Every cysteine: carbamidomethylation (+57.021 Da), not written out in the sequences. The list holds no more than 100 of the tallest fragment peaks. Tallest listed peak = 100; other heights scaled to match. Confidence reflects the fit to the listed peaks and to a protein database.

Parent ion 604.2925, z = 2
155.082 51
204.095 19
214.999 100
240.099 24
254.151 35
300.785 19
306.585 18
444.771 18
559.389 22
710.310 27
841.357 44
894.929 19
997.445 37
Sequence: IPGVMGSDEFR - high
Modified residues: none
Precursor mass error: +0.1 ppm
Backbone bonds with an ion: 3 of 10
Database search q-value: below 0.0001
From protein: Probable cytosol aminopeptidase (pepA, P9WHT3)
Measured neutral mass: 1206.570 Da
Stretches of unproven order: I1-P2, G3-V4, G6-R11
Explained peaks:
254.15	int PGV
710.31	y6
841.36	y7
997.45	y9

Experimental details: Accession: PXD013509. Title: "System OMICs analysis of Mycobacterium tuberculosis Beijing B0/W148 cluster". The specimen is from Mycobacterium tuberculosis. Conditions of this sample: material: cells; medium: Middlebrook 7H9 with OADC; extract: whole-cell lysate, in-gel trypsin digest. The protein sample was treated with trypsin for digestion. Source instrument: Q Exactive.